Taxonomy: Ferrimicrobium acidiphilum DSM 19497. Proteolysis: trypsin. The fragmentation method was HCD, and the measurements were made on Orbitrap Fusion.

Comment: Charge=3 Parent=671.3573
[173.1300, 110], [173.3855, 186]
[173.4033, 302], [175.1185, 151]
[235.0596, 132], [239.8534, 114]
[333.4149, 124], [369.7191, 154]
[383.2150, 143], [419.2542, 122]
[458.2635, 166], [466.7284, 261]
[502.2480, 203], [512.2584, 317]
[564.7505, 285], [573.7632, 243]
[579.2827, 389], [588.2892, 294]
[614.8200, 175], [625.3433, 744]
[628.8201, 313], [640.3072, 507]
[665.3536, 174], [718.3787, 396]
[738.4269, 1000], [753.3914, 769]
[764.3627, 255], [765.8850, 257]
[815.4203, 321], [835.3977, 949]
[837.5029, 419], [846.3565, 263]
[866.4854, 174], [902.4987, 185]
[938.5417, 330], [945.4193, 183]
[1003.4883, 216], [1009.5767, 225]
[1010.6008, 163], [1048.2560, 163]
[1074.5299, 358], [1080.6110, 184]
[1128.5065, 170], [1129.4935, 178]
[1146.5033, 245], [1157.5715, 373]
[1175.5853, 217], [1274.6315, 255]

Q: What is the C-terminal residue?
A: R (arginine).

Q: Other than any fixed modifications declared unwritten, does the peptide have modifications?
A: Nope.

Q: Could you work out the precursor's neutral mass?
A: A neutral mass of 2011.050 Da follows from (m/z − 1.00728) × 3.

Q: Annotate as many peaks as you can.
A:
y1	175.1185
y6^2	369.7191
y3	383.2150
y7^2	419.2542
b8^2	466.7284
b9^2	502.2480
y4	512.2584
b11-18^2	579.2827
b11^2	588.2892
y5	625.3433
b12-18^2	628.8201
precursor-18^3	665.3536
y6	738.4269
b6	764.3627
b15^2	815.4203
b7	835.3977
y7	837.5029
y8	938.5417
b9	1003.4883
y9	1009.5767
b10	1074.5299
y10	1080.6110
b11-18	1157.5715
b11	1175.5853
b12	1274.6315

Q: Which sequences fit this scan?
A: SREVYEAPAATVLLEAHR, probability 99%

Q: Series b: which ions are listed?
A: b6, b7, b8, b9, b10, b11, b12 and b15.